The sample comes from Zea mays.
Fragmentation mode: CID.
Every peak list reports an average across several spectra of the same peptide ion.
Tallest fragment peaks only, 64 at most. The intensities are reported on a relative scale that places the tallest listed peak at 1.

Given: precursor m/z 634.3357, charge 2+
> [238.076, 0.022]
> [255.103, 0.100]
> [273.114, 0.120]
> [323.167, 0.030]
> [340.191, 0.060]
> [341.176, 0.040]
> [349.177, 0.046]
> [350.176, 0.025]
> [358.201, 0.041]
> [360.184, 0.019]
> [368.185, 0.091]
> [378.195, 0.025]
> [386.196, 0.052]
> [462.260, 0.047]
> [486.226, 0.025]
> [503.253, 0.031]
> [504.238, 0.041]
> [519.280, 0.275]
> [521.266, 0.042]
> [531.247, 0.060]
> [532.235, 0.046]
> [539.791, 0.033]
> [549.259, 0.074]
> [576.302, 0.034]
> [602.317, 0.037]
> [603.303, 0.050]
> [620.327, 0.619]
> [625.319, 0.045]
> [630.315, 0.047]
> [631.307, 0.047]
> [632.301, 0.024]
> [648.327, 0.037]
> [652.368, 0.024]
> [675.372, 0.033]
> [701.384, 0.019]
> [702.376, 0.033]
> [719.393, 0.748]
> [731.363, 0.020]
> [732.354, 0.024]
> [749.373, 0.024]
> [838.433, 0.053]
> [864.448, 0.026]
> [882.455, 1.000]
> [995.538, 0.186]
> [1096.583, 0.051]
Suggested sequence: GNTLYVTGLSSR (almost certain, 99%)
Modified residues: none
Formula: C54H90N16O19
Monoisotopic mass: 1266.6568 Da
Explained intensity: 88%
Backbone bonds with an ion: 8 of 11
Stretches of unproven order: G1-N2, S10-R12
Peak labels: 349.18 (y(3)), 462.26 (y(4)), 519.28 (y(5)), 620.33 (y(6)), 719.39 (y(7)), 882.46 (y(8)), 995.54 (y(9)), 1096.58 (y(10)), 273.11 (b(3)), 386.20 (b(4)), 549.26 (b(5)), 648.33 (b(6)), 749.37 (b(7)), 602.32 (y(6)-H2O), 603.30 (y(6)-NH3), 701.38 (y(7)-H2O), 864.45 (y(8)-H2O), 539.79 (y(10)-H2O 2+), 255.10 (b(3)-H2O), 368.19 (b(4)-H2O), 531.25 (b(5)-H2O), 532.24 (b(5)-NH3), 630.32 (b(6)-H2O), 731.36 (b(7)-H2O), 358.20 (a(4)), 521.27 (a(5)), 625.32 (precursor-H2O 2+), 360.18 (internal TLY-H2O), 378.20 (internal TLY), 350.18 (y(3) M+1)